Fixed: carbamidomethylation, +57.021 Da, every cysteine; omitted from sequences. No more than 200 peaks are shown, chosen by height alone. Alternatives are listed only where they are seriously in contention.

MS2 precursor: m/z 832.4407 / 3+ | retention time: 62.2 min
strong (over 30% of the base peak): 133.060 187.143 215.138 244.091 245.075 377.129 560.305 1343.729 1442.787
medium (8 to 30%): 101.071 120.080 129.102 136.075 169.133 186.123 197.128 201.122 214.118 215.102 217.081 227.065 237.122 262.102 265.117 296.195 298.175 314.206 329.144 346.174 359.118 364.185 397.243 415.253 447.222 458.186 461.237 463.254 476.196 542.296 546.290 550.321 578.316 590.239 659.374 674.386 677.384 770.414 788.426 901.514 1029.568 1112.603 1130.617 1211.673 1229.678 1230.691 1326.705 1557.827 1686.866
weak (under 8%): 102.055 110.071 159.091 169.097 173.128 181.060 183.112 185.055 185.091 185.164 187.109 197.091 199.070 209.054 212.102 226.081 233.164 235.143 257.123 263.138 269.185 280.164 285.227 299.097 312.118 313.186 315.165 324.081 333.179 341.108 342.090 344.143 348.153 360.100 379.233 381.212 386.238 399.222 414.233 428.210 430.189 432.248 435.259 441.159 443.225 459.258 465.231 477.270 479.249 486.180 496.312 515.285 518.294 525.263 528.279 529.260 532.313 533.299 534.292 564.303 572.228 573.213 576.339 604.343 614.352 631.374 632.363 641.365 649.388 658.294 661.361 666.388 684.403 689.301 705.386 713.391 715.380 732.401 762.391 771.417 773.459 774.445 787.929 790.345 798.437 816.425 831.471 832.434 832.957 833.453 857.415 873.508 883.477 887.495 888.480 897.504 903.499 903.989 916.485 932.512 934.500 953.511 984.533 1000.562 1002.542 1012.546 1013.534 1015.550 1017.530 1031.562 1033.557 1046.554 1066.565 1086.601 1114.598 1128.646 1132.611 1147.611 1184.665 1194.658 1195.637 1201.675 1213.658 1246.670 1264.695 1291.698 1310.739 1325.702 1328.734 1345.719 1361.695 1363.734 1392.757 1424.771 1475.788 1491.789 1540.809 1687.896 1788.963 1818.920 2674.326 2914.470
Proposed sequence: TLVTYVPVTTFKNLQTVNVDEN (prob. 90%)
Calculated mass: 2494.2955 Da
Explained intensity: 60%
Backbone bonds with an ion: 12 of 21
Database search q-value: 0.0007
Taxon: Mus musculus
Observed mass: 2494.300 Da
Peak labels:
ion	m/z
y1 +N	133.060
y2 +E	262.102
y3 +D	377.129
y4 +V	476.196
y5 +N	590.239
y6 +V	689.301
y16	1818.920
b2 +TL	215.138
b3 +V	314.206
b4 +T	415.253
b5 +Y	578.316
b6 +V	677.384
b8 +PV	873.508
y2-H2O	244.091
y2-NH3	245.075
y3-H2O	359.118
y3-NH3	360.100
y4-H2O	458.186
y5-H2O	572.228
y5-NH3	573.213
b2-H2O	197.128
b3-H2O	296.195
b4-H2O	397.243
b5-H2O	560.305
b6-H2O	659.374
a2	187.143
a5	550.321
a6	649.388
p(3+)	832.434
internal VT-CO	173.128
internal VT-H2O	183.112
internal VN-CO	186.123
internal VT	201.122
internal VN	214.118
internal VD	215.102
internal YV-CO	235.143
internal TY-CO	237.122
internal YV	263.138
internal TY	265.117
internal PVT-H2O	280.164
internal PVT	298.175
internal VNV	313.186
internal TVN	315.165
internal NVD	329.144
internal VDE	344.143
internal VTY-H2O	346.174
internal VTY	364.185
internal PVTT	399.222
internal TVNV	414.233
internal VNVD	428.210
internal QTVN	443.225
internal YVPV	459.258
internal TYVP	461.237
internal VTYV	463.254
internal LVTY	477.270
internal PVTTF	546.290
internal PVTTFK	674.386
immonium Q	101.071
immonium E	102.055
immonium F	120.080
immonium Y	136.075

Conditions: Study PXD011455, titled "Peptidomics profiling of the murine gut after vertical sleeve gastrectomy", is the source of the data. The sample comes from Mus musculus. Experimental condition: extract: 80% acetonitrile supernatant, HLB solid phase extraction, reduced and alkylated peptides. Keep in mind that nobody digested this sample with a protease before measuring it. Instrument of acquisition: Q Exactive.